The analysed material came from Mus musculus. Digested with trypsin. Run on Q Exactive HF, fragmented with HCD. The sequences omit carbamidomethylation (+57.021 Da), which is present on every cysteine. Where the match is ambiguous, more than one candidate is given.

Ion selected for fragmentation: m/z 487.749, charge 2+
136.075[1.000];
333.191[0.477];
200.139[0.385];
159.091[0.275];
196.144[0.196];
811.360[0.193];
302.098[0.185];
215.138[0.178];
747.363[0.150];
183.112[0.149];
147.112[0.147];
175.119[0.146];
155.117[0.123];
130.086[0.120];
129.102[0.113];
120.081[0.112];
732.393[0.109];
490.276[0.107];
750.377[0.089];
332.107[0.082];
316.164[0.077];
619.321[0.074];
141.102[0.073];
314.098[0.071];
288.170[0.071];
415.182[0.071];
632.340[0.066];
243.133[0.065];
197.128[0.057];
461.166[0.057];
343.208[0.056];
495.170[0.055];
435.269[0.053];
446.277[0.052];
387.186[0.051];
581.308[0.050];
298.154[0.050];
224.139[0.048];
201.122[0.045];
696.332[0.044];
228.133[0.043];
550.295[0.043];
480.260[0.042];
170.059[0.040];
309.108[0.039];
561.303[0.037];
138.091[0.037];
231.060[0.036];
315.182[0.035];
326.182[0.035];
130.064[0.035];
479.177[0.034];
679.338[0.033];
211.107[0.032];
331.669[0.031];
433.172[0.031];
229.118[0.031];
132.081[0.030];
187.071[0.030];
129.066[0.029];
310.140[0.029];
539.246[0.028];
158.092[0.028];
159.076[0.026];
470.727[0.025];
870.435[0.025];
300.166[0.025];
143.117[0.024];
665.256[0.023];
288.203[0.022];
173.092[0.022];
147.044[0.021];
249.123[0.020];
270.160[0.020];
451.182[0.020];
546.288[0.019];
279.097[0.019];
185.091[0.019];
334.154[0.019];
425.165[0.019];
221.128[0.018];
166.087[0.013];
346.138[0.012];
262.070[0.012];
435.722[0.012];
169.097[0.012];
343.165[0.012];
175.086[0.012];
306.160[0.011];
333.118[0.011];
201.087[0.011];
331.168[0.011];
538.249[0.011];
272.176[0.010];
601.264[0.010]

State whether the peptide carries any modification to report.
No, there is none to report.

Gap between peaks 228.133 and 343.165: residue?
It works out to 115.032, which fits aspartate (D) (residue mass 115.027).

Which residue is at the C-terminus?
Lysine (K).

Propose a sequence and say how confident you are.
NLDADIWK (prob. 0.99)

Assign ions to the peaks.
129.10 -> y1-H2O | 130.09 -> y1-NH3 | 147.11 -> y1 | 159.09 -> W immonium | 200.14 -> a2 | 211.11 -> b2-NH3 | 228.13 -> b2 | 302.10 -> int(DAD) | 315.18 -> y2-H2O | 316.16 -> y2-NH3 | 333.19 -> y2 | 343.17 -> b3 | 415.18 -> int(LDAD) | 446.28 -> y3 | 561.30 -> y4 | 632.34 -> y5 | 747.36 -> y6 | 811.36 -> b7-NH3

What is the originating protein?
E3 ubiquitin-protein ligase UBR4 (Ubr4, A2AN08), residues 4701 to 4708.

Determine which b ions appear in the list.
b2 and b3.

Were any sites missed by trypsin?
Zero missed sites.

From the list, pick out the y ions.
y1, y2, y3, y4, y5 and y6.